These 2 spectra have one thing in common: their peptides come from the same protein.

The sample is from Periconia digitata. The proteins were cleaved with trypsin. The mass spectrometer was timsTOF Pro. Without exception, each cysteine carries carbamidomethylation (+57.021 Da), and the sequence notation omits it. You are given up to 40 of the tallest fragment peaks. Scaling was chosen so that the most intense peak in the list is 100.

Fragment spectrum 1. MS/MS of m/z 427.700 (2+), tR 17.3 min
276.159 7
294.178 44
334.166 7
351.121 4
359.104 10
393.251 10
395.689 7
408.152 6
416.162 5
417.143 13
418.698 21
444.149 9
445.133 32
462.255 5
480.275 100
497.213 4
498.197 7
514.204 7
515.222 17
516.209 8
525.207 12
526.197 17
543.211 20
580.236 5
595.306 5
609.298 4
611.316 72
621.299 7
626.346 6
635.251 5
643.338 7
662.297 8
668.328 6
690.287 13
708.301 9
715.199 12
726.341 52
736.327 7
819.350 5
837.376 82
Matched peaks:
294.178  y2 +FK
393.251  y3 +V
480.275  y4 +S
611.316  y5 +M
726.341  y6 +D
708.301  b6
444.149  b4-H2O
445.133  b4-NH3
543.211  b5-H2O
690.287  b6-H2O
418.698  prec-H2O²⁺
What it could be:
  QDMSVFK 0.99

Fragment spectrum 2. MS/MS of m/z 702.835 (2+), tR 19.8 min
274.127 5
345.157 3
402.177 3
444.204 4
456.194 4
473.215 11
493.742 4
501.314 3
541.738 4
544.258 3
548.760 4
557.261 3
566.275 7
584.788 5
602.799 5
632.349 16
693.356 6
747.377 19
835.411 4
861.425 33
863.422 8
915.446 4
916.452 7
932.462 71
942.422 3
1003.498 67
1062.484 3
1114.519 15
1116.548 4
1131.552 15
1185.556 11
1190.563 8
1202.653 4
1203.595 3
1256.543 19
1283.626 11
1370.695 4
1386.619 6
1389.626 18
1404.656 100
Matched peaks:
501.314  y4
632.349  y5 +M
747.377  y6 +D
861.425  y7 +N
932.462  y8 +A
1003.498  y9 +A
1131.552  y10 +Q
566.275  y10²⁺
274.127  b3 +MAA
402.177  b4 +Q
473.215  b5 +A
544.258  b6 +A
915.446  y8-NH3
493.742  y9-NH3²⁺
1114.519  y10-NH3
1185.556  y11-NH3
456.194  b5-NH3
What it could be:
  MAAQAANDMNIVR 0.99

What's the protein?
Septin-type G domain-containing protein (PDIGIT_LOCUS218, A0A9W4TZ78).

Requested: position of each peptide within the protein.
MAAQAANDMNIVR (26-38), QDMSVFK (339-345).

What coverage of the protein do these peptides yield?
5% (20 of 436 residues).